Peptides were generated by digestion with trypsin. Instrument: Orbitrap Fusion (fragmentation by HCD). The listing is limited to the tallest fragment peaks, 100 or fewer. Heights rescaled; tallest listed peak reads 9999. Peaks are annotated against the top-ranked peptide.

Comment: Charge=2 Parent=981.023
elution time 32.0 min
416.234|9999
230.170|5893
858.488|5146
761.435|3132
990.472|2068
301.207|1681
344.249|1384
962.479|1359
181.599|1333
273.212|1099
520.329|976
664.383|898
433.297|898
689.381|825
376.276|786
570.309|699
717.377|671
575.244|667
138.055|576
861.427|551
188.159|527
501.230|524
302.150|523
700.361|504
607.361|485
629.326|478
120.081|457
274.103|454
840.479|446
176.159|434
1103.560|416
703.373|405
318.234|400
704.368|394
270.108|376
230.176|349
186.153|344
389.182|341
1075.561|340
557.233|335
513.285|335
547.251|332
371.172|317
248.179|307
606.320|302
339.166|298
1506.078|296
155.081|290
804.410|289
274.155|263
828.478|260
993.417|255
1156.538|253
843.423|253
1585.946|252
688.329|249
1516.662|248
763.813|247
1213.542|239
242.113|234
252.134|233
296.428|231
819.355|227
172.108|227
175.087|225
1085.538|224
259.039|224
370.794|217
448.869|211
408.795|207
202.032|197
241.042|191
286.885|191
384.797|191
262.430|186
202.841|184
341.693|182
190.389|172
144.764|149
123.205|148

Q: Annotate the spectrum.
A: 376.276 = y(1) +K(+229.16), 433.297 = y(2) +G, 520.329 = y(3) +S, 607.361 = y(4) +S, 664.383 = y(5) +G, 761.435 = y(6) +P, 858.488 = y(7) +P, 301.207 = b(1) +(+229.16)-A, 416.234 = b(2) +D, 513.285 = b(3) +P, 570.309 = b(4) +G, 717.377 = b(5) +F, 804.410 = b(6) +S, 861.427 = b(7) +G, 990.472 = b(8) +E, 1103.560 = b(9) +L, 840.479 = y(7)-H2O, 843.423 = b(7)-H2O, 1085.538 = b(9)-H2O, 273.212 = a(1), 689.381 = a(5), 962.479 = a(8), 1075.561 = a(9), 155.081 = int(PG), 242.113 = int(PGS), 252.134 = int(PPG), 270.108 = int(DPG), 274.103 = int(SGE), 302.150 = int(PGF), 339.166 = int(PPGS), 389.182 = int(PGFS), 575.244 = int(PGFSGE), 120.081 = Imm-F, 230.170 = whole tag

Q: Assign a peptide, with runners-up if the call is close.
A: (+229.16)-ADPGFSGELPPGSSGK(+229.16) (confidence 99%)

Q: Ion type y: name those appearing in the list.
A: y1, y2, y3, y4, y5, y6 and y7.

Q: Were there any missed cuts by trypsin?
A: The peptide contains none.